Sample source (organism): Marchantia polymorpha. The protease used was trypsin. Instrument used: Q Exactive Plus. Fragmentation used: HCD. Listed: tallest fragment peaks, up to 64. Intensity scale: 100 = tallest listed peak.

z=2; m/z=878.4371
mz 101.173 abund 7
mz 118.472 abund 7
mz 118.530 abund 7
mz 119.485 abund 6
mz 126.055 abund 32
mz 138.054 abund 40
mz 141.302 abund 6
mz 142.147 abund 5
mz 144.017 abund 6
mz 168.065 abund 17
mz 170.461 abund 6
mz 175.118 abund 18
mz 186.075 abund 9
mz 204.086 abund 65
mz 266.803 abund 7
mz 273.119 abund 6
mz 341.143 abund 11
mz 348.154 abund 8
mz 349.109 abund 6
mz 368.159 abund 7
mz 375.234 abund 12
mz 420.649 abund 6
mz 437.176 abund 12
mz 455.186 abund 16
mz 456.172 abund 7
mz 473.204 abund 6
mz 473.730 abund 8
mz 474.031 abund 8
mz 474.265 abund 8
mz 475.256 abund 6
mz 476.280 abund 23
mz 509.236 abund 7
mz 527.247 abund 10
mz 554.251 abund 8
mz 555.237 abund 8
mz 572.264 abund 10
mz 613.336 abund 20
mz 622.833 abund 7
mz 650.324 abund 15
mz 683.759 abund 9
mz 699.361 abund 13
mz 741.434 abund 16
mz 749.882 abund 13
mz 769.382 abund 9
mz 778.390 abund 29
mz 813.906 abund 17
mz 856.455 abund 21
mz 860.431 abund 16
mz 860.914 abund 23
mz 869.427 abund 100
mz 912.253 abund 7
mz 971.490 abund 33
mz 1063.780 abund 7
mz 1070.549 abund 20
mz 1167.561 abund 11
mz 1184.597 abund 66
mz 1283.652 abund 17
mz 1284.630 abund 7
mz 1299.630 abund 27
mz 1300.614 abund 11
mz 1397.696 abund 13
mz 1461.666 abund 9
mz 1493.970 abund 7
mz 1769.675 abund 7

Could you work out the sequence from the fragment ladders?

Precursor (2+) at m/z 878.4371: neutral mass 1754.860 Da.

y series from the C-terminal end, starting value H2O + H+ (19.018):
y1 175.118: +156.100 = R
y3 375.234: +200.116 = a gap that fits L/I + S, or T + V (order open)
y4 476.280: +101.046 = T
y5 613.336: +137.056 = H
y6 741.434: +128.098 = K
y7 856.455: +115.021 = D
y8 971.490: +115.035 = D
y9 1070.549: +99.059 = V
y10 1184.597: +114.048 = N
y11 1283.652: +99.055 = V
y12 1397.696: +114.044 = N
MH+ exceeds the last y ion by 358.17, corresponding to an unread stretch

b ladder, starting at 1.007 for a proton, read from the N-terminus:
b? 473.204: +472.197 = an unread stretch
b? 572.264: +99.060 = V

Together the steps give [gap 358.17]NVNVDDKHT[gap 200.116]R, with each open stretch written as its mass.

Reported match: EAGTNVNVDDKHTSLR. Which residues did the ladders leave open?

358.17 Da is EAGT, whose residues add up to 358.149.
200.116 Da is SL, whose residues add up to 200.116.
Calculated mass 1754.855 Da; observed 1754.860 Da.

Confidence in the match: 99%
Fragment ions:
175.118 y1
273.119 int. GTN
341.143 b4-H2O
375.234 y3
455.186 b5-H2O
456.172 b5-NH3
473.204 b5
476.280 y4
554.251 b6-H2O
555.237 b6-NH3
572.264 b6
613.336 y5
699.361 y12++
741.434 y6
749.882 y13++
769.382 y14-H2O++
778.390 y14++
813.906 y15++
856.455 y7
869.427 prec-H2O++
971.490 y8
1070.549 y9
1167.561 y10-NH3
1184.597 y10
1283.652 y11
1397.696 y12